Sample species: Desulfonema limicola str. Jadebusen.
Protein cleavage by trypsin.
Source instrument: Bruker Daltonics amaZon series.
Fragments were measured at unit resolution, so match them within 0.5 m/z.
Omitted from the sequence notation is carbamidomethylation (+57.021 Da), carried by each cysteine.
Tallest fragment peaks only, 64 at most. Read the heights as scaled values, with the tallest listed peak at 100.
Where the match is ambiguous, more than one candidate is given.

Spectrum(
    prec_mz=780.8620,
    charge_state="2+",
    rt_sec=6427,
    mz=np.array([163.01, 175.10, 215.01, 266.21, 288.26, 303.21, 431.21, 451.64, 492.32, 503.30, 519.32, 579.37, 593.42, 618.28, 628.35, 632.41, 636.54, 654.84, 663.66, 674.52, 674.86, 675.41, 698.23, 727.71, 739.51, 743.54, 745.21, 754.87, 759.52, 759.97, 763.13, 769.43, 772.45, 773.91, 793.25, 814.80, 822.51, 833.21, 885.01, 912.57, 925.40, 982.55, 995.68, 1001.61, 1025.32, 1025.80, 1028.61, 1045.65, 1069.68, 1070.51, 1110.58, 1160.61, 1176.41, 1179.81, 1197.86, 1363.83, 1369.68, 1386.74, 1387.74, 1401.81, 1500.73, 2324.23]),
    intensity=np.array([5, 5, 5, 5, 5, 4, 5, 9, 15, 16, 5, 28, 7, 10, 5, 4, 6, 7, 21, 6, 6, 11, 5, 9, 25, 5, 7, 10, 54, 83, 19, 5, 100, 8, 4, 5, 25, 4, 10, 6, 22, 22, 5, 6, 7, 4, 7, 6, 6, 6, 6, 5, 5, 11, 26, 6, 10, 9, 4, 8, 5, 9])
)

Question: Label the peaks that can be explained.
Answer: 288.26 is y2; 492.32 is b4; 579.37 is b5 or y4; 618.28 is b6-H2O; 636.54 is b6; 654.84 is y10-H2O^2; 739.51 is y5; 822.51 is b7; 925.40 is y6; 982.55 is y7 or b8; 1069.68 is y8; 1110.58 is b9; 1179.81 is y9-H2O; 1197.86 is y9; 1369.68 is b11-NH3; 1386.74 is b11; 1387.74 is b11 13C

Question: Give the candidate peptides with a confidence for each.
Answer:
* SFEQSGWCQYLR (confidence 0.99)